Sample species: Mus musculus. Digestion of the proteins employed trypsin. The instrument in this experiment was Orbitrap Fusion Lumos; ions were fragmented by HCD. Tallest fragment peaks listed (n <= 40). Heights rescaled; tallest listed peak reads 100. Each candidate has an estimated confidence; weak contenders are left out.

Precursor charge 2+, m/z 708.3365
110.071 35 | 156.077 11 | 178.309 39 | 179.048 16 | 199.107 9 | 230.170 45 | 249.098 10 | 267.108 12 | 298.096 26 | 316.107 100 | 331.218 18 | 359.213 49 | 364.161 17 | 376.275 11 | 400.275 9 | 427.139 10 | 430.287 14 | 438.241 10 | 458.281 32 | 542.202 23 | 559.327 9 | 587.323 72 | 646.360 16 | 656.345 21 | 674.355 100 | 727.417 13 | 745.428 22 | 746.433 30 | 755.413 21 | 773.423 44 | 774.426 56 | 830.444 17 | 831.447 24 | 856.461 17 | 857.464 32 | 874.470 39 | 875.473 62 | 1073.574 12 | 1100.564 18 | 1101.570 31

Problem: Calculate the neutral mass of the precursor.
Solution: Result 1414.658 Da; calc: (m/z − 1.00728) × 2.

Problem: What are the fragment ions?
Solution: 316.107 is y2+, 674.355 is b4+, 587.323 is b3+, 359.213 is b1+, 230.170 is tag ion, 773.423 is b5+, 874.470 is b6+, 110.071 is H immonium, 458.281 is b2+, 298.096 is y2-H2O+, 542.202 is y4+, 745.428 is a5+, 755.413 is b5-H2O+, 656.345 is b4-H2O+, 1100.564 is b8+, 331.218 is a1+, 856.461 is b6-H2O+, 364.161 is PEH internal, 179.048 is y1+, 646.360 is a4+, 430.287 is a2+, 267.108 is EH internal, 427.139 is y3-H2O+, 249.098 is EH-H2O internal, 199.107 is TP internal, 559.327 is a3+

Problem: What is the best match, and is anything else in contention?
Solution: (+229.16)-EVESVTPEHC(+57.02) (prob. 99%)

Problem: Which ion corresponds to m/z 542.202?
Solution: The ion y4+ accounts for m/z 542.202: the last 4 residues (PEHC), charge 1+.